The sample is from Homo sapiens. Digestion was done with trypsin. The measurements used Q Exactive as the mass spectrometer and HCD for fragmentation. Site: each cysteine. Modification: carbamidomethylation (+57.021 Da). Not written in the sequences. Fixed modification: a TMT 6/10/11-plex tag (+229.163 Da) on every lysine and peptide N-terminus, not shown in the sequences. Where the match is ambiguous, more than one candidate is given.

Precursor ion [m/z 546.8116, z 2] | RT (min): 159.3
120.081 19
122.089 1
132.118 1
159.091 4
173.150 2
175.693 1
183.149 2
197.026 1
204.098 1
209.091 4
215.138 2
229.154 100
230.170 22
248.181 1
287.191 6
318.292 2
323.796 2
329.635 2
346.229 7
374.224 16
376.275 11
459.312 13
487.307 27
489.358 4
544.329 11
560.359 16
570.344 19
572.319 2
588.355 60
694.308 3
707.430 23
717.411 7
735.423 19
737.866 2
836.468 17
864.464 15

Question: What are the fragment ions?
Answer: 229.154 y2; 287.191 b1; 374.224 b2; 487.307 b3; 588.355 b4; 735.423 b5; 864.464 b6; 570.344 b4-H2O; 717.411 b5-H2O; 346.229 a2; 459.312 a3; 560.359 a4; 707.430 a5; 836.468 a6; 215.138 int. LT; 120.081 immonium F; 230.170 tag ion

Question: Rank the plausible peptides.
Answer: GSLTFEPL (0.99)